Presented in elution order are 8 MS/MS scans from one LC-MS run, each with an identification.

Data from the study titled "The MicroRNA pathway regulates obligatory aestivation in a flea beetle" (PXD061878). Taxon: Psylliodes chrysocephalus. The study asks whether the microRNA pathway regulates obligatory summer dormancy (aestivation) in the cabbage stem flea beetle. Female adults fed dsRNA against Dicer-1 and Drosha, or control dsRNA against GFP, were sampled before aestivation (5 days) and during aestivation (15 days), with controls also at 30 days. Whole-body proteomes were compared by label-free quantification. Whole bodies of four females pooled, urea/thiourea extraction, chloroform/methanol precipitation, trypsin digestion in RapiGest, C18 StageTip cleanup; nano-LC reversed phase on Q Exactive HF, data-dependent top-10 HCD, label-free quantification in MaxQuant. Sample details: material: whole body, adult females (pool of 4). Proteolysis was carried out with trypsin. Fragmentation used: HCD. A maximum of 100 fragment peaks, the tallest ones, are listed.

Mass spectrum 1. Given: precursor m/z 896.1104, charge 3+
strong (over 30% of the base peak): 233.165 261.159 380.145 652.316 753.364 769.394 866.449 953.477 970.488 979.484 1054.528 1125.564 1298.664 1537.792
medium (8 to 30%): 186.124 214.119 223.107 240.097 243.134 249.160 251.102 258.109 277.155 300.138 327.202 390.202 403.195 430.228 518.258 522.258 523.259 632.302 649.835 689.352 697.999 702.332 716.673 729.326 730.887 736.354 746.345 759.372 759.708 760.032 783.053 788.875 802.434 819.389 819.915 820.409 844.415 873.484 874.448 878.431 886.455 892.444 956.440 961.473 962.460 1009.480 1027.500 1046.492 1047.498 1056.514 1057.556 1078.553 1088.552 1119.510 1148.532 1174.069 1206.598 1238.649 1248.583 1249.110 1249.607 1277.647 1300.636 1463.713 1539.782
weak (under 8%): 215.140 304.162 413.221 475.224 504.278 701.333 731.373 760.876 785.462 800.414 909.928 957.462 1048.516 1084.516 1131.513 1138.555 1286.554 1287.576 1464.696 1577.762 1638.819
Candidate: FLEQNNPGFTPAMLATSITPNHER with an M+1 precursor (confident)
Fragment annotation:
- 215.140: IT internal
- 233.165: a2
- 240.097: EQ-H2O internal
- 243.134: LE internal
- 258.109: EQ internal
- 261.159: b2
- 300.138: PAM internal
- 304.162: y2
- 390.202: b3
- 403.195: PGFT internal
- 413.221: PAML internal
- 518.258: b4
- 632.302: b5
- 652.316: y5
- 729.326: b6-NH3
- 746.345: b6
- 753.364: y6
- 760.876: y14-NH3²⁺
- 769.394: y14²⁺
- 819.915: y15²⁺
- 820.409: y15²⁺ iso1
- 866.449: y7
- 953.477: y8
- 961.473: y18-H2O²⁺
- 970.488: y18²⁺
- 1027.500: y19²⁺
- 1047.498: b9
- 1054.528: y9
- 1125.564: y10
- 1131.513: b10-NH3
- 1148.532: b10
- 1238.649: y11
- 1537.792: y14
- 1638.819: y15

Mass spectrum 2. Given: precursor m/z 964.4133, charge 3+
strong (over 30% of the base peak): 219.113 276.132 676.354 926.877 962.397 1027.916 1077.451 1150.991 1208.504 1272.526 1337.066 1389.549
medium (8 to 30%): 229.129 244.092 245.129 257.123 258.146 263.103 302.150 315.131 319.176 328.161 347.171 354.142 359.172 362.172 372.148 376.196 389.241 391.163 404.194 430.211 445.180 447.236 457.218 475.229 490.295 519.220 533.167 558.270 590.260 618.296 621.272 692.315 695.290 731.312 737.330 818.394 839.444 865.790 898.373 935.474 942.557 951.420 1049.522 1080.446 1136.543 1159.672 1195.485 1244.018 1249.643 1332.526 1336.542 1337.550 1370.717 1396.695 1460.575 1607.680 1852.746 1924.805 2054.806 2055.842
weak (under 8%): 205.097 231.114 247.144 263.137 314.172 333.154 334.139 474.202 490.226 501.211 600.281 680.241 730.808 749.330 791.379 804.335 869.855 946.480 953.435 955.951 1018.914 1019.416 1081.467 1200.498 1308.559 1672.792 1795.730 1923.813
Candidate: AFGAGADFVMAGGMFAGHDEC[Carbamidomethyl]DGETIEK with an M+1 precursor (confident)
Fragment annotation:
- 205.097: FG internal
- 219.113: b2
- 231.114: VM internal
- 244.092: GAD internal
- 247.144: FV internal
- 257.123: GAGA internal
- 258.146: y2-H2O
- 263.103: DF internal
- 276.132: b3
- 315.131: AGAD internal
- 319.176: a4
- 333.154: FGAG internal
- 334.139: ADF internal
- 347.171: b4
- 362.172: DFV internal
- 376.196: a5
- 389.241: y3
- 391.163: GADF internal
- 404.194: b5
- 447.236: a6
- 457.218: b6-H2O
- 475.229: b6
- 490.295: y4
- 590.260: b7
- 676.354: y6
- 695.290: y12²⁺
- 730.808: y13²⁺
- 731.312: y13²⁺ iso1
- 737.330: b8
- 791.379: y7
- 804.335: y14²⁺
- 818.394: b9-H2O
- 869.855: y15²⁺
- 898.373: y16²⁺
- 926.877: y17²⁺
- 951.420: y8
- 962.397: y18²⁺
- 1018.914: y19-H2O²⁺
- 1019.416: y19-NH3²⁺
- 1027.916: y19²⁺
- 1077.451: y20²⁺
- 1080.446: y9
- 1150.991: y21²⁺
- 1195.485: y10
- 1208.504: y22²⁺
- 1244.018: y23²⁺
- 1272.526: y24²⁺
- 1332.526: y11
- 1336.542: y26²⁺
- 1389.549: y12
- 1460.575: y13
- 1607.680: y14
- 1795.730: y16
- 1852.746: y17
- 1923.813: y18
- 1924.805: y18 iso1
- 2054.806: y19

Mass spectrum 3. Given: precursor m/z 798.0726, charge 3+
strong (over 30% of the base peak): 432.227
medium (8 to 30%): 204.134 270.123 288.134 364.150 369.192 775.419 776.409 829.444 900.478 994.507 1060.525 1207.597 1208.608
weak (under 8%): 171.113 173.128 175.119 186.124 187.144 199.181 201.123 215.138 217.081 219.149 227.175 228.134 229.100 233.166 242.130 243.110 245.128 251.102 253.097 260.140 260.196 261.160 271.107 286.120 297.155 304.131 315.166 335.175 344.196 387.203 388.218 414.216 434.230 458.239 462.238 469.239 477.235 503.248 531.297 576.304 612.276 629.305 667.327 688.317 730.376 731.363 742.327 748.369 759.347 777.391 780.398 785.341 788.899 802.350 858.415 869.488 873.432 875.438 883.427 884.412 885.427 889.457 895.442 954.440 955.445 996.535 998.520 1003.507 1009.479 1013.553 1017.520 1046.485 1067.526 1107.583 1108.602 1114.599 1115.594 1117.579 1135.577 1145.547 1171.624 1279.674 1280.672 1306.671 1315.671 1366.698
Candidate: TDFIVDTVNAGSGTLAVNIDGPSK with an M+1 precursor (probable)
Fragment annotation:
- 217.081: b2
- 364.150: b3
- 388.218: y4
- 477.235: b4
- 503.248: y5
- 576.304: b5
- 730.376: y7
- 829.444: y8
- 873.432: b8-H2O
- 900.478: y9
- 996.535: y10-NH3
- 1013.553: y10
- 1114.599: y11
- 1115.594: y11 iso1
- 1171.624: y12
- 1315.671: y14

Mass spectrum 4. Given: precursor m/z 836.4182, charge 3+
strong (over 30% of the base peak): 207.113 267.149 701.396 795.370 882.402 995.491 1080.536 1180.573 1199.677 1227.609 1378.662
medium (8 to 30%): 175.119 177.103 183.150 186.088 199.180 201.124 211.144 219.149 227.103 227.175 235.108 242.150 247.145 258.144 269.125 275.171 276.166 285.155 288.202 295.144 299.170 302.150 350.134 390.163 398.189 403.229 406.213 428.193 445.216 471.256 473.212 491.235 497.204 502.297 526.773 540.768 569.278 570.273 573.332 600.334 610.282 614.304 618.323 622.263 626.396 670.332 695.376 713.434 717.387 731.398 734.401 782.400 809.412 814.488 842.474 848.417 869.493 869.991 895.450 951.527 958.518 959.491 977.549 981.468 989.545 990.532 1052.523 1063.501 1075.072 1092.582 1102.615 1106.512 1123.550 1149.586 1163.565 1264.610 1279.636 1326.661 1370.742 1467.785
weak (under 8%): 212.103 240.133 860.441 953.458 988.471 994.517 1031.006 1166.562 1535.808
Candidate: SFDFLKNEVFVGQLSPEYMQK with an M+1 precursor (confident)
Fragment annotation:
- 207.113: a2
- 235.108: b2
- 258.144: y2-NH3
- 275.171: y2
- 285.155: VGQ internal
- 299.170: GQL internal
- 350.134: b3
- 390.163: PEY internal
- 398.189: y6²⁺
- 406.213: y3
- 471.256: KNEV internal
- 491.235: b8²⁺
- 497.204: b4
- 540.768: b9²⁺
- 569.278: y4
- 610.282: b5
- 614.304: b10²⁺
- 795.370: y6
- 882.402: y7
- 981.468: b8
- 995.491: y8
- 1063.501: b9-NH3
- 1080.536: b9
- 1106.512: y9-NH3
- 1123.550: y9
- 1180.573: y10
- 1227.609: b10
- 1279.636: y11
- 1326.661: b11

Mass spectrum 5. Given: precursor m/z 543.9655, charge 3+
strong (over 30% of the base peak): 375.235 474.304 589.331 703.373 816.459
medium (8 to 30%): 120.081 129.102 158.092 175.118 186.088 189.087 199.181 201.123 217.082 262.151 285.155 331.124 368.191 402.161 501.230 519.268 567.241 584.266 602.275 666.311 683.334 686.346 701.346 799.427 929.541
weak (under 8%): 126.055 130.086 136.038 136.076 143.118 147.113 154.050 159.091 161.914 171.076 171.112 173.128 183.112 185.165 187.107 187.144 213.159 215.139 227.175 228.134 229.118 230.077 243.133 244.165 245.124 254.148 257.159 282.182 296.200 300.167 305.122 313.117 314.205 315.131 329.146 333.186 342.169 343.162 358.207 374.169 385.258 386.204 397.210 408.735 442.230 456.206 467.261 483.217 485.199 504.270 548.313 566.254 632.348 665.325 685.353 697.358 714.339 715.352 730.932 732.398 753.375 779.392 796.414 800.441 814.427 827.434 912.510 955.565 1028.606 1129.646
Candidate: SENAVTVLLNDVISR (confident)
Fragment annotation:
- 143.118: AV-CO internal
- 158.092: y1-NH3
- 171.112: AV internal
- 173.128: VT-CO internal
- 175.118: y1
- 183.112: VT-H2O internal
- 185.165: VL-CO internal
- 186.088: NA internal
- 189.087: a2
- 199.181: LL-CO internal
- 201.123: VT internal
- 213.159: VL internal
- 217.082: b2
- 227.175: LL internal
- 228.134: LN internal
- 230.077: ND internal
- 245.124: y2-NH3
- 262.151: y2
- 285.155: NAV internal
- 313.117: b3-H2O
- 314.205: TVL internal
- 315.131: ENA internal
- 329.146: NDV internal
- 331.124: b3
- 343.162: LND internal
- 358.207: y3-NH3
- 374.169: a4
- 375.235: y3
- 386.204: NAVT internal
- 402.161: b4
- 408.735: y7²⁺
- 442.230: LNDV internal
- 474.304: y4
- 483.217: b5-H2O
- 501.230: b5
- 584.266: b6-H2O
- 589.331: y5
- 602.275: b6
- 683.334: b7-H2O
- 686.346: y6-NH3
- 701.346: b7
- 703.373: y6
- 796.414: b8-H2O
- 799.427: y7-NH3
- 814.427: b8
- 816.459: y7
- 912.510: y8-NH3
- 929.541: y8
- 1028.606: y9
- 1129.646: y10

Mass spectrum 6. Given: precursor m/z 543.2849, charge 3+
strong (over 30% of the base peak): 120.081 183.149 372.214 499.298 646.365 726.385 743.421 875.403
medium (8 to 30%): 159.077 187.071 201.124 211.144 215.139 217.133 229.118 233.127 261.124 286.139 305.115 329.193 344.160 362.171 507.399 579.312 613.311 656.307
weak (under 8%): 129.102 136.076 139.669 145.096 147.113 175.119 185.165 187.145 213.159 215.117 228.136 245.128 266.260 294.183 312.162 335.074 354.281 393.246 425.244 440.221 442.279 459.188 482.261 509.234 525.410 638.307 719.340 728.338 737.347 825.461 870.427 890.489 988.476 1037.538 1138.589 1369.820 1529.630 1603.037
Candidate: IDPYTFFPFGLGPR with an M+1 precursor (confident)
Fragment annotation:
- 120.081: imm F
- 136.076: imm Y
- 175.119: y1
- 201.124: a2
- 217.133: FP-CO internal
- 228.136: GLG internal
- 229.118: b2
- 233.127: PY-CO internal
- 245.128: FP internal
- 261.124: PY internal
- 312.162: y3-NH3
- 329.193: y3
- 344.160: PYT-H2O internal
- 362.171: PYT internal
- 372.214: y7²⁺
- 425.244: y4-NH3
- 442.279: y4
- 499.298: y5
- 646.365: y6
- 656.307: PYTFF internal
- 719.340: b6-H2O
- 726.385: y7-NH3
- 737.347: b6
- 743.421: y7
- 890.489: y8

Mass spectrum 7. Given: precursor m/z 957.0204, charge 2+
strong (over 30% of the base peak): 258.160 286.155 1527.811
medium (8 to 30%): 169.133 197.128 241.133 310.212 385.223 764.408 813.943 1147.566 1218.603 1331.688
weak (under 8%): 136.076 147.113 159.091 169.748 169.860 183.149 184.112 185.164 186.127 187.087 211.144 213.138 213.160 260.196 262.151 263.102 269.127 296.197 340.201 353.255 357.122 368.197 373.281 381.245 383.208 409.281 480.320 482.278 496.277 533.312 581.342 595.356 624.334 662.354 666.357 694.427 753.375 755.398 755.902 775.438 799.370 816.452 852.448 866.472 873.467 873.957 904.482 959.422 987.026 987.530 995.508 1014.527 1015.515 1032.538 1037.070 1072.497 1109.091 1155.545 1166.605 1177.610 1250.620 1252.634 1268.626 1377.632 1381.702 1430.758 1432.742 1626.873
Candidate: WVVPVLADQELEC[Carbamidomethyl]LLK with an M+1 precursor (confident)
Fragment annotation:
- 147.113: y1
- 159.091: imm W
- 169.133: VP-CO internal
- 185.164: VL-CO internal
- 197.128: VP internal
- 213.160: VL internal
- 258.160: a2
- 260.196: y2
- 286.155: b2
- 296.197: VVP internal
- 310.212: PVL internal
- 373.281: y3
- 385.223: b3
- 409.281: VPVL internal
- 482.278: b4
- 496.277: PVLAD internal
- 533.312: y4
- 581.342: b5
- 624.334: PVLADQ internal
- 662.354: y5
- 694.427: b6
- 755.398: y13-H2O²⁺
- 755.902: y13-NH3²⁺
- 764.408: y13²⁺
- 775.438: y6
- 813.943: y14²⁺
- 904.482: y7
- 1014.527: y8-H2O
- 1015.515: y8-NH3
- 1032.538: y8
- 1147.566: y9
- 1218.603: y10
- 1331.688: y11
- 1430.758: y12
- 1527.811: y13
- 1626.873: y14

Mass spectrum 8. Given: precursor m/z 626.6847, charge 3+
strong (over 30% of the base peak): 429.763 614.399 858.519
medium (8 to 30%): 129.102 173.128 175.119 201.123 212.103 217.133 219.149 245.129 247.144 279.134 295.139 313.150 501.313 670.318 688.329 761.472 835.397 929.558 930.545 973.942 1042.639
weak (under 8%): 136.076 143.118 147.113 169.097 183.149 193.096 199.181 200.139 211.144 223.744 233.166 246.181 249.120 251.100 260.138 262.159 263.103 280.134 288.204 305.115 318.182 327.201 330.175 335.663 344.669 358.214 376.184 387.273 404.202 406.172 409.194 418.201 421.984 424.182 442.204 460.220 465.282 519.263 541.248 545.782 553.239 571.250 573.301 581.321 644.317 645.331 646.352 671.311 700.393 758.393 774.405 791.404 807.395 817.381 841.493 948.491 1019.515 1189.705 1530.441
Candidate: FVEPNTFLAPFLNVIR with an M+1 precursor (confident)
Fragment annotation:
- 169.097: AP internal
- 175.119: y1
- 212.103: PN internal
- 217.133: PF-CO internal
- 219.149: a2
- 245.129: PF internal
- 247.144: b2
- 288.204: y2
- 295.139: PNT-H2O internal
- 313.150: PNT internal
- 327.201: LNV internal
- 358.214: PFL internal
- 376.184: b3
- 387.273: y3
- 429.763: y7²⁺
- 460.220: PNTF internal
- 465.282: y8²⁺
- 501.313: y4
- 573.301: PNTFL internal
- 614.399: y5
- 670.318: b6-H2O
- 671.311: b6-NH3
- 688.329: b6
- 761.472: y6
- 817.381: b7-H2O
- 835.397: b7
- 841.493: y7-NH3
- 858.519: y7
- 929.558: y8
- 948.491: b8
- 1019.515: b9
- 1042.639: y9
- 1189.705: y10